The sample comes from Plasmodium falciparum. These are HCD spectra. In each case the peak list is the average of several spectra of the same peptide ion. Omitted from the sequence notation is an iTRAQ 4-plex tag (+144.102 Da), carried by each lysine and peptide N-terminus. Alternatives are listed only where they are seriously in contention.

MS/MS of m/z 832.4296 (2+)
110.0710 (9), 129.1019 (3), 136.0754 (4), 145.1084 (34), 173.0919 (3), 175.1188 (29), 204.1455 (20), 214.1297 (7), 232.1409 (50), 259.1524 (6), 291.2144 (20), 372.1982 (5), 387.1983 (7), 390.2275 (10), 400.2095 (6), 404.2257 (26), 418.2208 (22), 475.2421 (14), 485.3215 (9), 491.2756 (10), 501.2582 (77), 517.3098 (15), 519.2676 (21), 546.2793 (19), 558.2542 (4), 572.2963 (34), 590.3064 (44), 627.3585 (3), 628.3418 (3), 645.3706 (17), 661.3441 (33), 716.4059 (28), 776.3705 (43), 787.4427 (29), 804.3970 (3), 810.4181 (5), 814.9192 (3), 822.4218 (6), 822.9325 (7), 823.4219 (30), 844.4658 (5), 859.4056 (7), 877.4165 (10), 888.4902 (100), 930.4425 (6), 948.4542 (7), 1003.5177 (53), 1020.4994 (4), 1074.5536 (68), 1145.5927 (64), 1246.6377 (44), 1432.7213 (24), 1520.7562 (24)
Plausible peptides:
  SWTAADTAAQITQR (almost certain)
Modified residues: only the fixed ones
Molecular formula: C68[13C]3H114N21[15N]O24
Matched intensity: 86%
Backbone bonds with an ion: 12 of 13
Order not shown by the fragments: T12-Q13
Annotation: 145.1084 tag ion | 173.0919 TA internal | 175.1188 y(1) | 204.1455 a(1) | 232.1409 b(1) | 387.1983 y(3)-17 | 390.2275 a(2) | 400.2095 b(2)-18 | 404.2257 y(3) | 418.2208 b(2) | 491.2756 a(3) | 501.2582 b(3)-18 | 517.3098 y(4) | 519.2676 b(3) | 572.2963 b(4)-18 | 590.3064 b(4) | 627.3585 y(5)-18 | 628.3418 y(5)-17 | 645.3706 y(5) | 661.3441 b(5) | 716.4059 y(6) | 776.3705 b(6) | 787.4427 y(7) | 823.4219 precursor-18^2 | 859.4056 b(7)-18 | 877.4165 b(7) | 888.4902 y(8) | 930.4425 b(8)-18 | 948.4542 b(8) | 1003.5177 y(9) | 1074.5536 y(10) | 1145.5927 y(11) | 1246.6377 y(12) | 1432.7213 y(13)